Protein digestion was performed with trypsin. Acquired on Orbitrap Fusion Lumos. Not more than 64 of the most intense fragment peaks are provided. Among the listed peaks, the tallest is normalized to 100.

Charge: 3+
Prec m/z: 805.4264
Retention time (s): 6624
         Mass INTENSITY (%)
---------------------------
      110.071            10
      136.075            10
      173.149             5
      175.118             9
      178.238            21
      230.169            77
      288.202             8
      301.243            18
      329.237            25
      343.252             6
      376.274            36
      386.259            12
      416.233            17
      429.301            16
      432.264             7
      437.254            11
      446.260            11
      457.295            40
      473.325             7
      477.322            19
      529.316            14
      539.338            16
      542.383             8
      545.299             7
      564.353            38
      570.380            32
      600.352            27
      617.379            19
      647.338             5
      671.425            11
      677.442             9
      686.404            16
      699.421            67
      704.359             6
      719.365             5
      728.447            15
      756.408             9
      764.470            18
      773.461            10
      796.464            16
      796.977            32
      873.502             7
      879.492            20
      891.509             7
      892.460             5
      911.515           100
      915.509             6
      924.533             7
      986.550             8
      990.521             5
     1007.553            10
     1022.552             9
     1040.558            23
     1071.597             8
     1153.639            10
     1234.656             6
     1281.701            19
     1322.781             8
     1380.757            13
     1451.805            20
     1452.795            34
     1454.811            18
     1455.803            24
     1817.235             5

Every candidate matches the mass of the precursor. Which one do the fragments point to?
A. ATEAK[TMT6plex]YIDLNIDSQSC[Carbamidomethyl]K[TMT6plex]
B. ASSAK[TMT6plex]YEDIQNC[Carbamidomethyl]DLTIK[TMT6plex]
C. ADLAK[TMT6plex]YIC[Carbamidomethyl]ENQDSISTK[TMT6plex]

Select C (ADLAK[TMT6plex]YIC[Carbamidomethyl]ENQDSISTK[TMT6plex]). b and y ions matched in the spectrum: 2 for A, 1 for B and 12 for C.

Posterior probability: 99%
Matched peaks: 230.169 whole tag, 564.353 y3+, 376.274 y1+, 879.492 y6+, 477.322 y2+, 764.470 y5+, 728.447 b5+, 446.260 b6++, 437.254 b6-H2O++, 136.075 imm Y, 1007.553 y7+, 677.442 y4+, 542.383 internal LAK[TMT6plex], 873.502 b6-H2O+, 891.509 b6+, 704.359 b10++, 647.338 b9++, 990.521 y7-NH3+